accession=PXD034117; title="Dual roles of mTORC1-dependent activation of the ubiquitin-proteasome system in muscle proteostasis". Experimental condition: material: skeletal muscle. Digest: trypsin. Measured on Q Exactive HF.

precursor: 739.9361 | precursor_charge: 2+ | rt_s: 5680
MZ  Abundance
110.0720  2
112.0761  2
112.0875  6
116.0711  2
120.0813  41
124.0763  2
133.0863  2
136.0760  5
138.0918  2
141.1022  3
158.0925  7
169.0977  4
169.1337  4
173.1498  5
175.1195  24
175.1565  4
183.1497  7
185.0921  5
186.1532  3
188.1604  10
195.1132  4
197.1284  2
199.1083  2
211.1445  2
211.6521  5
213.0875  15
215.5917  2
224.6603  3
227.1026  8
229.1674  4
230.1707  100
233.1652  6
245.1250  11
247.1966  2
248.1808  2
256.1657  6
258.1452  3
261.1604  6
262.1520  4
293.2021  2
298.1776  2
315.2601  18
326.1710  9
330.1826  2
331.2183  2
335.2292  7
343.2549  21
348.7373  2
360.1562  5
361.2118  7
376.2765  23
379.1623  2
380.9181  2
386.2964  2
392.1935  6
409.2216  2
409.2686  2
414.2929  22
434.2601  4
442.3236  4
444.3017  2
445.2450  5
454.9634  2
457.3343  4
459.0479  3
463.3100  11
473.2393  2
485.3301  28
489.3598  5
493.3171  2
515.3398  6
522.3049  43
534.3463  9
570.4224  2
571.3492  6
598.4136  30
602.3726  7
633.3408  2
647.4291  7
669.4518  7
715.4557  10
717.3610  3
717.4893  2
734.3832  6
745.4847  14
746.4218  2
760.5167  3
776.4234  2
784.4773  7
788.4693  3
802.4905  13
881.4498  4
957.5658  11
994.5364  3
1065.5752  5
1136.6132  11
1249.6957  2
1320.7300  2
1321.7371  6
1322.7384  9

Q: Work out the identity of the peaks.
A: y1 175.1195; y2 262.1520; y3 409.2216; y4 522.3049; y6 734.3832; y7 881.4498; y8 994.5364; y9 1065.5752; y10 1136.6132; b1 343.2549; b2 414.2929; b3 485.3301; b4 598.4136; b5 745.4847; b7 957.5658; y1-NH3 158.0925; y2-NH3 245.1250; y3-NH3 392.1935; y6-NH3 717.3610; a1 315.2601; a2 386.2964; a3 457.3343; a4 570.4224; a5 717.4893; internal-PD-CO 185.0921; internal-PD 213.0875; internal-LF-CO 233.1652; internal-AAL 256.1657; internal-LF 261.1604; internal-PDL 326.1710; internal-FPD 360.1562; internal-LFPD 473.2393; imm(R-NH3) 112.0875; imm(F) 120.0813; intact tag 230.1707

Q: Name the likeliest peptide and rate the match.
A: (tmt)-LAALFPDLFSR
Confidence in the match: 0.99

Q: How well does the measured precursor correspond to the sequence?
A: Referenced to the computed m/z of 739.9321, the error is +5.4 ppm.

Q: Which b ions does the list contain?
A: b1, b2, b3, b4, b5 and b7.

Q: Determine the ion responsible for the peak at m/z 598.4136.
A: The ion observed at m/z 598.4136 is b4. It represents the first 4 residues (LAAL), charge 1+.

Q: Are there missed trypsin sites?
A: Zero.